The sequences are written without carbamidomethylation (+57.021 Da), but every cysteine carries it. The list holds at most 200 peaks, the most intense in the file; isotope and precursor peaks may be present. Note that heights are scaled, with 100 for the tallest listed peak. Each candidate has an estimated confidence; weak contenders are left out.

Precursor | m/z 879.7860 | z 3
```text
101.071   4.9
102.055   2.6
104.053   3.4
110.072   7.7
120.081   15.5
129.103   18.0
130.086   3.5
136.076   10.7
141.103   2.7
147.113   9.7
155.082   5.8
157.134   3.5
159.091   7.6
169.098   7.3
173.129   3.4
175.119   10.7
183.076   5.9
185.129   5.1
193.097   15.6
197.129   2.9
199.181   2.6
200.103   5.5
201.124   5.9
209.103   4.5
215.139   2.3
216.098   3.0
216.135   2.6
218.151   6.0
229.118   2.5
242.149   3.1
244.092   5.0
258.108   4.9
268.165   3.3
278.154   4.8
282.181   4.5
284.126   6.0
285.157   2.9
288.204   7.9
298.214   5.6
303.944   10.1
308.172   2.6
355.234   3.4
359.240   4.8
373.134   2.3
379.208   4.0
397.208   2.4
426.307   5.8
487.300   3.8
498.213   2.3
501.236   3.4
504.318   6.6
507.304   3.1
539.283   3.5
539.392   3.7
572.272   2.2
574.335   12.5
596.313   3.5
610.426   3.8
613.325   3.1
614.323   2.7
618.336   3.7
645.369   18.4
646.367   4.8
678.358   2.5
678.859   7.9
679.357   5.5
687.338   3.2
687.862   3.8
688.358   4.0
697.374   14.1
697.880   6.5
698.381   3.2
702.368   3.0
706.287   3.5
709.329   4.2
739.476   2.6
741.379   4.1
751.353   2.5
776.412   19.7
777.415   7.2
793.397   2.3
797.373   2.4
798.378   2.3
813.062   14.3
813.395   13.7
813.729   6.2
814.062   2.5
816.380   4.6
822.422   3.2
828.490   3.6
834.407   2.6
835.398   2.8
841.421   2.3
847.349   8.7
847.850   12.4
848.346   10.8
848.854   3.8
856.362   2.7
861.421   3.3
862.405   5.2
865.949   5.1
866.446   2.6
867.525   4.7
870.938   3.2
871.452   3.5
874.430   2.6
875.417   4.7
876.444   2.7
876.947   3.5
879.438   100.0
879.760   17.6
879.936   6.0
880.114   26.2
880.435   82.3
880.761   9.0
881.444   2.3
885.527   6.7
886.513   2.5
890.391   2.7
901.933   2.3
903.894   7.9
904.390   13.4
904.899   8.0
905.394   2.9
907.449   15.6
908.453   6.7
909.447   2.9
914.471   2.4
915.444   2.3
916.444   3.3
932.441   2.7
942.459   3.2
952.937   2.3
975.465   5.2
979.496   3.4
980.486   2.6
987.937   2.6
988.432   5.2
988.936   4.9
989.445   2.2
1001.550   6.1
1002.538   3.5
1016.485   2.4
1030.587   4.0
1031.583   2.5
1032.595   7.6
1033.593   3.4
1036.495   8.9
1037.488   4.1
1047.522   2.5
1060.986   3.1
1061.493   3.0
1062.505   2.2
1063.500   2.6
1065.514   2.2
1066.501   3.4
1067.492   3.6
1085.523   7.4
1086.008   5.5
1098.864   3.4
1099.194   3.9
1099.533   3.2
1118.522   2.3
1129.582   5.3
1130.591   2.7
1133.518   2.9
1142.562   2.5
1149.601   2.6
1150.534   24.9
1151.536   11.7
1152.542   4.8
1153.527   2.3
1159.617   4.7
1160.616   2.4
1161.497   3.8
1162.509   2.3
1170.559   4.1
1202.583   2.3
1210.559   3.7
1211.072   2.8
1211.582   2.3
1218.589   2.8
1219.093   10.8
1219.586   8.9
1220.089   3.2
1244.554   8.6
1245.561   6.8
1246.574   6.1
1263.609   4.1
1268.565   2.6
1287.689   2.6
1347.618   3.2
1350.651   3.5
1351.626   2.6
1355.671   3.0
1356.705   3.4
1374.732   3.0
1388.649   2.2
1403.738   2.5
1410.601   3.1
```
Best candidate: KLAILAEQYEQSINEMMASQALR - very strong
Modifications: none
Calculated mass: 2636.3302 Da
Error: +2.3 ppm
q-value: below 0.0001
From protein: Serine/threonine-protein kinase TAO3 (Taok3, Q8BYC6)
Protein positions: 764-786
Assigned peaks: imm. Q (101.071); imm. E (102.055); imm. M (104.053); imm. Y (136.076); y1 (175.119); y2 (288.204); int(LAI) (298.214); y3 (359.240); b4 (426.307); y4 (487.300); b5 (539.392); y5 (574.335); b6 (610.426); y6 (645.369); b12-H2O++ (678.859); b12-H2O++ 13C (679.357); b12++ (687.862); b12++ 13C (688.358); b7 (739.476); y7 (776.412); y7 13C (777.415); b15++ (865.949); b15++ 13C (866.446); b8 (867.525); y8 (907.449); y8 13C (908.453); b9 (1030.587); b9 13C (1031.583); y9 (1036.495); y10-NH3 (1133.518); y10 (1150.534); y10 13C (1151.536); y10 13C2 (1152.542); b10 (1159.617); b10 13C (1160.616); y11 (1263.609); b11 (1287.689); y12 (1350.651); b12-H2O (1356.705); b12 (1374.732)

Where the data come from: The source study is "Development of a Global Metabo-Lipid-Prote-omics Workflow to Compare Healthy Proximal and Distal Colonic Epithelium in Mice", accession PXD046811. Species: Mus musculus. Proteins were digested with trypsin. Tandem mass spectra were obtained on Q Exactive HF-X by means of HCD fragmentation.